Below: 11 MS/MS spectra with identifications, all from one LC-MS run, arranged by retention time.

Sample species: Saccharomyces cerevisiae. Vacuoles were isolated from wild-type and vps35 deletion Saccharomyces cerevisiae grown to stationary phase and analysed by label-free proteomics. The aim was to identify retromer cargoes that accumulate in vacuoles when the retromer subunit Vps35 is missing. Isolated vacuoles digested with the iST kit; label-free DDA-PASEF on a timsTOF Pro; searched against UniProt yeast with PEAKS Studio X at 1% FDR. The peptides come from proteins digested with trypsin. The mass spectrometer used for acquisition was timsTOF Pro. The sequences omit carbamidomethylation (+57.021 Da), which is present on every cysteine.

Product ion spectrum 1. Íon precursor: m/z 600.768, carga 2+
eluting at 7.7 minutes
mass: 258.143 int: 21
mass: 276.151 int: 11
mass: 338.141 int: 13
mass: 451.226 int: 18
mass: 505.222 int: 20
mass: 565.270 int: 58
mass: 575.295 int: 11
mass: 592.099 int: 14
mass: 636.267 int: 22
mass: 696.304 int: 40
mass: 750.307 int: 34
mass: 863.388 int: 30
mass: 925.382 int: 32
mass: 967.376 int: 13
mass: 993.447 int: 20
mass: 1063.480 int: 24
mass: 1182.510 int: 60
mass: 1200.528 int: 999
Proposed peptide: HAELNMNDEK
Probability: 0.99
Modified residues: none; Elemental formula: C48H77N15O19S; Matched intensity: 92%; Taxon: Saccharomyces cerevisiae; Neutral mass: 1199.521 Da; Order not shown by the fragments: A2-E3, N7-D8, E9-K10
Peak assignments:
mz,ion
258.143,y2-H2O
276.151,y2
338.141,b3
451.226,b4
505.222,y4
565.270,b5
636.267,y5
696.304,b6
750.307,y6
863.388,y7
925.382,b8
1063.480,y9
1200.528,precursor

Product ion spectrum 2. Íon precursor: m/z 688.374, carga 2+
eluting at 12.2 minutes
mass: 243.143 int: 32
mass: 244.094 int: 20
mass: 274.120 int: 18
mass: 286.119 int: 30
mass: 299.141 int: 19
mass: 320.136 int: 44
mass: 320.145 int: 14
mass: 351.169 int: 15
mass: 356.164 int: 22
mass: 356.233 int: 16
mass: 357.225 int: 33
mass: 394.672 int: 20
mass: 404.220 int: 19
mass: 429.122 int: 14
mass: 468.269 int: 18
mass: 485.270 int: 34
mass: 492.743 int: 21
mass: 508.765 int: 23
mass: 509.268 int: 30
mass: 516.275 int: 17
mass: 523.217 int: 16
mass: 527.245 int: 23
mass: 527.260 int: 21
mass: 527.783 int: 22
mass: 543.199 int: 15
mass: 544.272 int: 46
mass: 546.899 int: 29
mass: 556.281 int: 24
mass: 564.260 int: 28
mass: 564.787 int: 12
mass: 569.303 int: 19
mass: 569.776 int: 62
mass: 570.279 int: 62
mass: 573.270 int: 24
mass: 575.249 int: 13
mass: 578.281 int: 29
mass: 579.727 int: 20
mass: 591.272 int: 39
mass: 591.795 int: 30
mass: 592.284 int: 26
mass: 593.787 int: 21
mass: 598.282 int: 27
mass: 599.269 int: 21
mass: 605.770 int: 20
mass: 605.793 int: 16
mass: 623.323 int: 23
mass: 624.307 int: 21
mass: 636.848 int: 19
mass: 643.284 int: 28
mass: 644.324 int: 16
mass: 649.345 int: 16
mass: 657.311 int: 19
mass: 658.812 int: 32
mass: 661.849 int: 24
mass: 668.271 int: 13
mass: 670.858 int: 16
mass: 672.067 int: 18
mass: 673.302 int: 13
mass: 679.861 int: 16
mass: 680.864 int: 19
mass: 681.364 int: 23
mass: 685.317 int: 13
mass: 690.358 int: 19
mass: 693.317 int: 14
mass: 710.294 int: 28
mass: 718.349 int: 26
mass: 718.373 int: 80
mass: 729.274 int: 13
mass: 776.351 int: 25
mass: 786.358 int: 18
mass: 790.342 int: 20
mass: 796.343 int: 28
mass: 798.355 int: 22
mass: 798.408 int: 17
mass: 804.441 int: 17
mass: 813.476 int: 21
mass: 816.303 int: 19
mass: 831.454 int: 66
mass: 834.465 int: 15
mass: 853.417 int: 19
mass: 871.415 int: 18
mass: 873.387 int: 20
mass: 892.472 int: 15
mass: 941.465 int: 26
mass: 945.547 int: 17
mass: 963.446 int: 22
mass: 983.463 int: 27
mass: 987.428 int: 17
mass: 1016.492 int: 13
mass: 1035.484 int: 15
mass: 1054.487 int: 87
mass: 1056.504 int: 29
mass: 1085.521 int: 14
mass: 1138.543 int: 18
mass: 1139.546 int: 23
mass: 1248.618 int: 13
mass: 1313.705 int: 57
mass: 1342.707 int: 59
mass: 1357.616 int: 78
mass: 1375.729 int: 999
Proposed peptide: NKIESVLNETTK
Probability: 0.90
Modified residues: none; Elemental formula: C58H102N16O22; Matched intensity: 34%; Taxon: Saccharomyces cerevisiae; Neutral mass: 1374.733 Da; Order not shown by the fragments: N1-K2, V6-L7, N8-T10, T11-K12
Peak assignments:
mz,ion
243.143,b2
356.233,b3
485.270,b4
556.281,b10-NH3 2+
564.787,b10 2+
592.284,y5
679.861,precursor-NH3 2+
804.441,y7
1375.729,precursor

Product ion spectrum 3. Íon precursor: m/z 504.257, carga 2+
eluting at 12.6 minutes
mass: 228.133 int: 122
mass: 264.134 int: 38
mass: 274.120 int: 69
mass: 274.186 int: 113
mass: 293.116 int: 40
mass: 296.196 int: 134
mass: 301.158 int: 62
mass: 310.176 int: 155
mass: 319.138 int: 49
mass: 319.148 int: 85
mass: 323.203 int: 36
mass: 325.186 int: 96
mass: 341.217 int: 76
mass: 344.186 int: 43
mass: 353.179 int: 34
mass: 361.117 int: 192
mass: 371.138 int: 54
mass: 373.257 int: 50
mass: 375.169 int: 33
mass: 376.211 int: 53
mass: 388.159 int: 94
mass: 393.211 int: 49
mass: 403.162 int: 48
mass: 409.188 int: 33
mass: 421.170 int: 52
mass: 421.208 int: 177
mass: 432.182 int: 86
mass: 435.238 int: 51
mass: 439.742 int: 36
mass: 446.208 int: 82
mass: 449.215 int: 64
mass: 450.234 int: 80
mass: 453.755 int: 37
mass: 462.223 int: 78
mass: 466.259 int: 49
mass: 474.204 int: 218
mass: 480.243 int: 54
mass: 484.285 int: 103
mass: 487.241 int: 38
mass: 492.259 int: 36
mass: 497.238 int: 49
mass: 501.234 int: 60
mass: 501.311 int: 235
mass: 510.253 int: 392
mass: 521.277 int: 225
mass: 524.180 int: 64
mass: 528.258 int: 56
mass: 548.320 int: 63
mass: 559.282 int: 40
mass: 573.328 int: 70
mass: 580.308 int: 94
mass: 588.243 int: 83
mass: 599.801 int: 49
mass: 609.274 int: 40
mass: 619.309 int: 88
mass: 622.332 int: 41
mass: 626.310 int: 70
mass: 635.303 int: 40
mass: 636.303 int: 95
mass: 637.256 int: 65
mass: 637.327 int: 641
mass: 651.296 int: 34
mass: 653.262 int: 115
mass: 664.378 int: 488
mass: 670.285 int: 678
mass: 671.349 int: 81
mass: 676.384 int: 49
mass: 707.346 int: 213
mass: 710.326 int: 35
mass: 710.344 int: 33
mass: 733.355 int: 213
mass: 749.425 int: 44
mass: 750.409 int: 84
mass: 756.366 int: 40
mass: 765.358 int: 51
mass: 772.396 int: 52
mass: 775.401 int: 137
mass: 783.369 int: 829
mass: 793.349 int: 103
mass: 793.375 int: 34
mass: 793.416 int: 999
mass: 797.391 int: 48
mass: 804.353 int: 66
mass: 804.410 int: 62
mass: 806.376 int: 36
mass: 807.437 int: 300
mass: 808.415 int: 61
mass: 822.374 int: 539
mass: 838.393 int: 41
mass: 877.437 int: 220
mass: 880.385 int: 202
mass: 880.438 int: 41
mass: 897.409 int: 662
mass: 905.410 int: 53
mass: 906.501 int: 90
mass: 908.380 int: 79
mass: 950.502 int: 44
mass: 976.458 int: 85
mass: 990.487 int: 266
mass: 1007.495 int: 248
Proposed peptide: EAGLGNFATK
Probability: 0.90
Modified residues: none; Elemental formula: C44H70N12O15; Matched intensity: 10%; Taxon: Saccharomyces cerevisiae; Neutral mass: 1006.499 Da; Order not shown by the fragments: F7-K10
Peak assignments:
mz,ion
353.179,b4-H2O
439.742,y9 2+
466.259,y4
580.308,y5
619.309,y6-H2O
637.327,y6
750.409,y7
807.437,y8

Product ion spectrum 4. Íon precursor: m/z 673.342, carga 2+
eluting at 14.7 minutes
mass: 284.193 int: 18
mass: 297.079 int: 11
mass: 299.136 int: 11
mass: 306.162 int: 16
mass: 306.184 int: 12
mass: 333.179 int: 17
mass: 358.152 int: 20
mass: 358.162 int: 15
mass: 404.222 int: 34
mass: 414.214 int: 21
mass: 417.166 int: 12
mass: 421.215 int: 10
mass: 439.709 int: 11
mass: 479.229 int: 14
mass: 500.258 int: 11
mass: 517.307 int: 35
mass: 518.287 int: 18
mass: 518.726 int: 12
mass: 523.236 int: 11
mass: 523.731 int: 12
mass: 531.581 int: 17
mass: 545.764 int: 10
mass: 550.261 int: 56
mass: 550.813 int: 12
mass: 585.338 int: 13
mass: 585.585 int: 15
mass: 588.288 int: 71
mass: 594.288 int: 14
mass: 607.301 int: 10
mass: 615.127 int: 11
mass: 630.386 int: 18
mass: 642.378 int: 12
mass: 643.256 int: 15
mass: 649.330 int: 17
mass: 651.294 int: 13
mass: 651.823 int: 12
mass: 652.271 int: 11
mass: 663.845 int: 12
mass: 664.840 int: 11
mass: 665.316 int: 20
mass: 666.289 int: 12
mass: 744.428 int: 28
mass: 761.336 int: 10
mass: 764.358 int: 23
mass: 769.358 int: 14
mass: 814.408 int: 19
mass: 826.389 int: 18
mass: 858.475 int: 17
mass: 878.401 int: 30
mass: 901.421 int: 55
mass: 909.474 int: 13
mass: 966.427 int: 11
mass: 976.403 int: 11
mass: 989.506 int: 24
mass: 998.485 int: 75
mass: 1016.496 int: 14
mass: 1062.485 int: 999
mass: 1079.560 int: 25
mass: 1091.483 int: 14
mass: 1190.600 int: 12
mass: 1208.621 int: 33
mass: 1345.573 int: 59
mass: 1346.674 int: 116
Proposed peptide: GLIPSNDVEVM(+15.99)R
Probability: 0.99
Modified residues: oxidation on M11; Elemental formula: C56H96N16O20S; Matched intensity: 59%; Taxon: Saccharomyces cerevisiae; Neutral mass: 1344.669 Da; Order not shown by the fragments: G1-L2, P4-S5, V10-R12
Peak assignments:
mz,ion
284.193,b3
299.136,int(PSN)
421.215,y3
439.709,y7 2+
523.236,y9-NH3 2+
550.261,y4
585.338,y5-CH4SO
588.288,y10 2+
649.330,y5
764.358,y6
814.408,y7-CH4SO
878.401,y7
998.485,y9-CH4SO
1062.485,y9

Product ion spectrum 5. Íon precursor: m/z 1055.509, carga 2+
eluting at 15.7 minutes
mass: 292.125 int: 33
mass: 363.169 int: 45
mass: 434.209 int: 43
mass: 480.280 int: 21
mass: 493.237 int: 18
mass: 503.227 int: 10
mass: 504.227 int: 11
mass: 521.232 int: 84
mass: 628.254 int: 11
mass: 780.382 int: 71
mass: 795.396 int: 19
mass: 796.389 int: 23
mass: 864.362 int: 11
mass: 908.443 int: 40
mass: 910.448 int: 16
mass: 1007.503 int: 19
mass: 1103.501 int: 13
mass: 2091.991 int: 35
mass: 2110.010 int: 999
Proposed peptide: YQAASPDEGALVQGGADLGYK
Probability: 0.90
Modified residues: none; Elemental formula: C92H140N24O33; Matched intensity: 93%; Taxon: Saccharomyces cerevisiae; Neutral mass: 2109.003 Da; Order not shown by the fragments: Y1-Q2, P6-L11, G14-D17, L18-K21
Peak assignments:
mz,ion
292.125,b2
363.169,b3
434.209,b4
480.280,y4
493.237,a5
503.227,b5-H2O
521.232,b5
780.382,y8
795.396,y16 2+
908.443,y9
1007.503,y10
1103.501,b11
2110.010,precursor

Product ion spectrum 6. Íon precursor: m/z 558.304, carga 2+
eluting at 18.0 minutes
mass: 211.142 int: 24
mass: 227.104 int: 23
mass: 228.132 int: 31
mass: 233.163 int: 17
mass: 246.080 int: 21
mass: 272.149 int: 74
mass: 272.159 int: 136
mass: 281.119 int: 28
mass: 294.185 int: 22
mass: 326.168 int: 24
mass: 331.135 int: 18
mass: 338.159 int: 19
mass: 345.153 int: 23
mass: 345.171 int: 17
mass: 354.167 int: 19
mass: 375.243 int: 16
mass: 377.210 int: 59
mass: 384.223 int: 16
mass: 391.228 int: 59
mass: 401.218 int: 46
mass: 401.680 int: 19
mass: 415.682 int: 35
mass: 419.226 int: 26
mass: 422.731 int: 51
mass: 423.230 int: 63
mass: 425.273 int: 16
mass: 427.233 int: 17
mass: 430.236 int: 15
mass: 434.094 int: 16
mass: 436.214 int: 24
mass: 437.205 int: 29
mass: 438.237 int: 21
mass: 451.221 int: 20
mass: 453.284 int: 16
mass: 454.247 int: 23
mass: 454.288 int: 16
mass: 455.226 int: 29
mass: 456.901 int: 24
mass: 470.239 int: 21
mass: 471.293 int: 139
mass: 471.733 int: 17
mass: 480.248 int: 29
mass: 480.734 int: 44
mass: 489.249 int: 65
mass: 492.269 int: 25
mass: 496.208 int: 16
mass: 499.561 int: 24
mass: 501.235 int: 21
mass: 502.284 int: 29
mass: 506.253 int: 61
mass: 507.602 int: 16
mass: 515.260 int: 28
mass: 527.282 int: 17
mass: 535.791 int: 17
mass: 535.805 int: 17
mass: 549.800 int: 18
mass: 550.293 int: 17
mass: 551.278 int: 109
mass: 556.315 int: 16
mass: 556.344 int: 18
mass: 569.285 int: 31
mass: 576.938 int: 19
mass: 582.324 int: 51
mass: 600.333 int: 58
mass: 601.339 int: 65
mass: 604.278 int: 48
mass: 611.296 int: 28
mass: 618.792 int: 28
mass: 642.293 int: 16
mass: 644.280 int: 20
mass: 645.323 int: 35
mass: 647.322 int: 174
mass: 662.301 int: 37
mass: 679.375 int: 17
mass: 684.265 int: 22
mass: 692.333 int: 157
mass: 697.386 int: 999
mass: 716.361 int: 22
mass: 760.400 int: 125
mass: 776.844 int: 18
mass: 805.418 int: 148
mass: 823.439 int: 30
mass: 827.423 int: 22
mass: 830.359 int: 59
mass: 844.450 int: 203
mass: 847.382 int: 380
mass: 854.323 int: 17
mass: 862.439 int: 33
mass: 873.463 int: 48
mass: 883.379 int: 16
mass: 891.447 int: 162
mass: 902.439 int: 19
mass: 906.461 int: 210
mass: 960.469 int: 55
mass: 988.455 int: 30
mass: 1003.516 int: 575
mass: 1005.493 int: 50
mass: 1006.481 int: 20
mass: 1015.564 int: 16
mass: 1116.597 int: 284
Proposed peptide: TGLFPEPLNK
Probability: 0.90
Modified residues: none; Elemental formula: C52H82N12O15; Matched intensity: 31%; Taxon: Saccharomyces cerevisiae; Neutral mass: 1114.593 Da; Order not shown by the fragments: T1-L3, P7-K10
Peak assignments:
mz,ion
272.159,b3
401.218,b4-H2O
419.226,b4
422.731,y7 2+
453.284,y4-H2O
471.293,y4
549.800,precursor-NH3 2+
551.278,int(PEPLN)
582.324,y5-H2O
600.333,y5
645.323,b6
679.375,y6-H2O
697.386,y6
827.423,y7-NH3
844.450,y7

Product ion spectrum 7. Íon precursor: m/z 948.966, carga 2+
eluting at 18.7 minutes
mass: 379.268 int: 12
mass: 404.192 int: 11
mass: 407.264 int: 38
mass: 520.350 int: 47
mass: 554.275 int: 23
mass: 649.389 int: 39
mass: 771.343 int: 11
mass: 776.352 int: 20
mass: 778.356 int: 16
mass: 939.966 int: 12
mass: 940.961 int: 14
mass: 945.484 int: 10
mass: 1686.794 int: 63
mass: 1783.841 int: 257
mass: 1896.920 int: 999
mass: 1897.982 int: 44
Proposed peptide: LPPVLEDEIDDETFHK
Probability: 0.90
Modified residues: none; Elemental formula: C85H129N19O30; Matched intensity: 92%; Taxon: Saccharomyces cerevisiae; Neutral mass: 1895.917 Da; Order not shown by the fragments: P3-V4, D7-D10, D11-K16
Peak assignments:
mz,ion
379.268,a4
407.264,b4
520.350,b5
649.389,b6
776.352,y6
939.966,precursor-H2O 2+
1686.794,y14
1783.841,y15
1896.920,precursor

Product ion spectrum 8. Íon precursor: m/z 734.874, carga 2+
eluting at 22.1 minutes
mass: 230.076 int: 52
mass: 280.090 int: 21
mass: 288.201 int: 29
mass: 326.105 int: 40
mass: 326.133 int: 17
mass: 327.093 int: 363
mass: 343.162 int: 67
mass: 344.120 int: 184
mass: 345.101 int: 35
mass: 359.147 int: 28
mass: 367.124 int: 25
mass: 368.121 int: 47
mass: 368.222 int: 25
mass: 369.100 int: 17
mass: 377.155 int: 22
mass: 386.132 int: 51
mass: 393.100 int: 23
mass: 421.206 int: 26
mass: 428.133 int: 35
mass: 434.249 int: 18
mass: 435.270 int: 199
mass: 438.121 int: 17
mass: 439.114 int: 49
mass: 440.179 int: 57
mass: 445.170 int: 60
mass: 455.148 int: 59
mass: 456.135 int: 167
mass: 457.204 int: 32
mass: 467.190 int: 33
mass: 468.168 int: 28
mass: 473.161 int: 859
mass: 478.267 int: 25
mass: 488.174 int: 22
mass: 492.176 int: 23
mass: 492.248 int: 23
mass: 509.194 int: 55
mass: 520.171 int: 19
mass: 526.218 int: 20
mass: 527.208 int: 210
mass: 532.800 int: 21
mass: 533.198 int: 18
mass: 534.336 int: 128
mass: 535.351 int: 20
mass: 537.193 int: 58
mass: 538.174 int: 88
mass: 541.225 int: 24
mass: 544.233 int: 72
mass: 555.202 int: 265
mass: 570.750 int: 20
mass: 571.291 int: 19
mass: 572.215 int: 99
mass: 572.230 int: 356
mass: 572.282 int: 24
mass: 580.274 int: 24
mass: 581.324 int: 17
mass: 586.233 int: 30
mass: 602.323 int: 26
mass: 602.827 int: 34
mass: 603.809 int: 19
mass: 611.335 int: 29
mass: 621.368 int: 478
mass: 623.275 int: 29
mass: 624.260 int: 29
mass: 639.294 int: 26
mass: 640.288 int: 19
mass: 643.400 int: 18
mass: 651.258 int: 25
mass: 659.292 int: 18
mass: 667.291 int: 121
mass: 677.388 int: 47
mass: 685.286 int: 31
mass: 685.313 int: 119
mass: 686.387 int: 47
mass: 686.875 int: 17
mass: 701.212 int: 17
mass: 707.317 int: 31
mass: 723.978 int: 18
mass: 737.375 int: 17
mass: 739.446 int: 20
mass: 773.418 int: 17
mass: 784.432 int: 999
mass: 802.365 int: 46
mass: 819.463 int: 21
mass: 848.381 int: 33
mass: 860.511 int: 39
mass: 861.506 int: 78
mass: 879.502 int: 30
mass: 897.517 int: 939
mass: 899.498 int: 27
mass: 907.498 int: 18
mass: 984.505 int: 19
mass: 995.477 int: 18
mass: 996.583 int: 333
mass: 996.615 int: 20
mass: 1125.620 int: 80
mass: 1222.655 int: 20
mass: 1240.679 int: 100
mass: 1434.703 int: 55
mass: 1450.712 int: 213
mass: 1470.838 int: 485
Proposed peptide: DNNEVIYSVFIR
Probability: 0.99
Modified residues: none; Elemental formula: C66H101N17O21; Matched intensity: 64%; Taxon: Saccharomyces cerevisiae; Neutral mass: 1467.733 Da; Order not shown by the fragments: D1-N2, I11-R12
Peak assignments:
mz,ion
230.076,b2
288.201,y2
326.105,b3-H2O
327.093,b3-NH3
343.162,int(NEV)
344.120,b3
435.270,y3
455.148,b4-H2O
456.135,b4-NH3
457.204,int(NNEV)
473.161,b4
534.336,y4
544.233,a5
555.202,b5-NH3
572.230,b5
611.335,y10-H2O 2+
621.368,y5
685.313,b6
784.432,y6
848.381,b7
879.502,y7-H2O
897.517,y7
996.583,y8
1125.620,y9

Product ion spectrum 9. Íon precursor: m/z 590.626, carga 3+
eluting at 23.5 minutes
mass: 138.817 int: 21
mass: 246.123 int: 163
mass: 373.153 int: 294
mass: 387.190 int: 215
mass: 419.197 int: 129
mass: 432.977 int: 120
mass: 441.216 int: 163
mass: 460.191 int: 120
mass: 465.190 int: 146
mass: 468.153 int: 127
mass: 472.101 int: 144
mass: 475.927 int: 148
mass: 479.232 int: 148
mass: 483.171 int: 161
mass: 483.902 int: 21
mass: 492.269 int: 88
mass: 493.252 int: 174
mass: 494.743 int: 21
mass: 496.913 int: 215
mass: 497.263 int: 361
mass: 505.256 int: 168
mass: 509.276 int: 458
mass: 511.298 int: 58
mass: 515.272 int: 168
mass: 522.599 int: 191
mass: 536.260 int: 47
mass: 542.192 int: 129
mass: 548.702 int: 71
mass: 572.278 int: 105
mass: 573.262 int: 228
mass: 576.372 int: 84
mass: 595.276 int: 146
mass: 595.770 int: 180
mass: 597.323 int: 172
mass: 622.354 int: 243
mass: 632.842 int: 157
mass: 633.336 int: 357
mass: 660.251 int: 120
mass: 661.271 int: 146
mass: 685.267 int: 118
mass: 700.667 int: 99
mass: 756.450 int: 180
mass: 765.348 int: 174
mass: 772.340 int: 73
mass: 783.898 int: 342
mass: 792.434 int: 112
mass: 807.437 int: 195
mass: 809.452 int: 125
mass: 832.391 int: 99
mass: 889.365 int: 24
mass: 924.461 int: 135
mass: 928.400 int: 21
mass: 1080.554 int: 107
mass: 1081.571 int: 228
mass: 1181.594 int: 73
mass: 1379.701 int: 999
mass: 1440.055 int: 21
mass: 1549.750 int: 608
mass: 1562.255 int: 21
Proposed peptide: GFWDALSWGQLPHAGK
Probability: 0.90
Modified residues: none; Elemental formula: C84H116N22O21; Matched intensity: 26%; Taxon: Saccharomyces cerevisiae; Neutral mass: 1768.856 Da; Order not shown by the fragments: G1-F2, G9-L11, P12-K16
Peak assignments:
mz,ion
497.263,y9 2+
509.276,y5
522.599,y14 3+
597.323,y11 2+
632.842,y12 2+
807.437,y8
1080.554,y10
1379.701,y13

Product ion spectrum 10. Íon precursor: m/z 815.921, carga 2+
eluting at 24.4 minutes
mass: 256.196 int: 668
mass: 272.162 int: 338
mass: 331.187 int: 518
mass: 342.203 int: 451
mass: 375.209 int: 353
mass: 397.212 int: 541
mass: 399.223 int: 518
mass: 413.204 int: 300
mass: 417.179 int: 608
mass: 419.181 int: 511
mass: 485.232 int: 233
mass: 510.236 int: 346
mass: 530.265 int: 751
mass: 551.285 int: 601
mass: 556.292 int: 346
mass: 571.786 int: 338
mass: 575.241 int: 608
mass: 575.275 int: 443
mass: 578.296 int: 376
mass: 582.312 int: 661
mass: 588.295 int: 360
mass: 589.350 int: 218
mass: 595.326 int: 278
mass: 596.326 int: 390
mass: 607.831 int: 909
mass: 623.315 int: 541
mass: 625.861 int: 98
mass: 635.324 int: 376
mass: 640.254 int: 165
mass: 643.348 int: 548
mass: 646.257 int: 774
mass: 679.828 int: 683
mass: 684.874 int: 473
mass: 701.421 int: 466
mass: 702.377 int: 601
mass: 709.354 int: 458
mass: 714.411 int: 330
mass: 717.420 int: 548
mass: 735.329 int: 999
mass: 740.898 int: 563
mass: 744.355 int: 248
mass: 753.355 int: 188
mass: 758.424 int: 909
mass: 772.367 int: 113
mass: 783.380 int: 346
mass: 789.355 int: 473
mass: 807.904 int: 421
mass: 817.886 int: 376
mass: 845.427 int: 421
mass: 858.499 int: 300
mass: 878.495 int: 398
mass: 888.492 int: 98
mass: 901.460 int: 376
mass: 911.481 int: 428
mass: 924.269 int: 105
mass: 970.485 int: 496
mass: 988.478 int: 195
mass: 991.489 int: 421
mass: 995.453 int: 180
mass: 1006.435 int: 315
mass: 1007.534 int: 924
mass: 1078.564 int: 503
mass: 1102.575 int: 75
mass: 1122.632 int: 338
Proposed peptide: DMLGLLSQADELTPK
Probability: 0.90
Modified residues: none; Elemental formula: C70H119N17O25S; Matched intensity: 20%; Taxon: Saccharomyces cerevisiae; Neutral mass: 1629.827 Da; Order not shown by the fragments: D1-G4, Q8-A9, D10-K15
Peak assignments:
mz,ion
417.179,b4
530.265,b5
551.285,y10 2+
607.831,y11 2+
643.348,b6
702.377,y6
901.460,y8
911.481,b9-H2O
970.485,y9-H2O
988.478,y9
Likely interfering peptide: FFNTIEINYLLDK (2+), giving b4 510.236, b5 623.315, y7 878.495, y8 1007.534

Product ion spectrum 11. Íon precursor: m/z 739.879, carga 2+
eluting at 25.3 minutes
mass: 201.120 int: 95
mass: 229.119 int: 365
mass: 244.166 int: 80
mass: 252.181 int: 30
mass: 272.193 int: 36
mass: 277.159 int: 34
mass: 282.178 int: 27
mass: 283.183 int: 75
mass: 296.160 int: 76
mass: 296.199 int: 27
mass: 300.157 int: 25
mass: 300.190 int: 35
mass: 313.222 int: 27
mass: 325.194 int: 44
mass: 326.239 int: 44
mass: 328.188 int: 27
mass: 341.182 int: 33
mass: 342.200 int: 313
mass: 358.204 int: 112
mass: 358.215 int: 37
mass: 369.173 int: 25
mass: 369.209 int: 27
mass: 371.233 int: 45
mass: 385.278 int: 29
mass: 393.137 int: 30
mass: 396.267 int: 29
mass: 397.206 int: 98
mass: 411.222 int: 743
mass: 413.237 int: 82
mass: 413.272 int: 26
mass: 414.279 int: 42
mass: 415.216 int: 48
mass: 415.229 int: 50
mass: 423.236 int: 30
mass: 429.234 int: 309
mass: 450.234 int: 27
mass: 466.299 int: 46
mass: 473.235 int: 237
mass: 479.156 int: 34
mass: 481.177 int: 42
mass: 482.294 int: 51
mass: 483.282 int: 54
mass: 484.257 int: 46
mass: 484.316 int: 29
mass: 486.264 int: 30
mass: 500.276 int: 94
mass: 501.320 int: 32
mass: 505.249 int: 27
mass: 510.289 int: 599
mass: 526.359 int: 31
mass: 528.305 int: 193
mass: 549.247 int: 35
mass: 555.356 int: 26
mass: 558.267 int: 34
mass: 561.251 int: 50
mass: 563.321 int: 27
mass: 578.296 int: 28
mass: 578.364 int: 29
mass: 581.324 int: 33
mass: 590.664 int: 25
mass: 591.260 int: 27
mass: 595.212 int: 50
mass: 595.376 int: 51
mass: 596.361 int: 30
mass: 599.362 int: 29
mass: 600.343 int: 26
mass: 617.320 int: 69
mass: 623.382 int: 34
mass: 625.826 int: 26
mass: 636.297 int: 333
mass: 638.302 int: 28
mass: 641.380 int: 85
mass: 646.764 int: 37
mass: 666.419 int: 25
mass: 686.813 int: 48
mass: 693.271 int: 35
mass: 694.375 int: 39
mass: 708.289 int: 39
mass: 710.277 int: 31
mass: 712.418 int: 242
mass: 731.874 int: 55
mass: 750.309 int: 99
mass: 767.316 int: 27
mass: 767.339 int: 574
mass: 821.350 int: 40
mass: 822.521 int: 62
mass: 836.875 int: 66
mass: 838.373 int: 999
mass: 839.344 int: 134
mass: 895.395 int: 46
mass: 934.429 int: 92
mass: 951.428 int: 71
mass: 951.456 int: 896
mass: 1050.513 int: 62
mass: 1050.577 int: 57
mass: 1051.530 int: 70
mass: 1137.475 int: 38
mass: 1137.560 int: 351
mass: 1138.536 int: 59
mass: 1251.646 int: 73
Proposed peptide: DILSVLAMYDNPK
Probability: 0.99
Modified residues: none; Elemental formula: C66H107N15O21S; Matched intensity: 70%; Taxon: Saccharomyces cerevisiae; Neutral mass: 1477.743 Da; Order not shown by the fragments: D1-I2, P12-K13
Peak assignments:
mz,ion
201.120,a2
229.119,b2
244.166,y2
300.190,int(LSV)
341.182,y3-NH3
342.200,b3
358.204,y3
393.137,int(YDN)
411.222,b4-H2O
413.272,int(ILSV)
429.234,b4
473.235,y4
481.177,int(AMYD)
510.289,b5-H2O
528.305,b5
617.320,y11-NH3 2+
623.382,b6-H2O
625.826,y11 2+
636.297,y5
641.380,b6
712.418,b7
750.309,y6-NH3
767.339,y6
821.350,y7-NH3
838.373,y7
934.429,y8-NH3
951.456,y8
1050.513,y9
1137.560,y10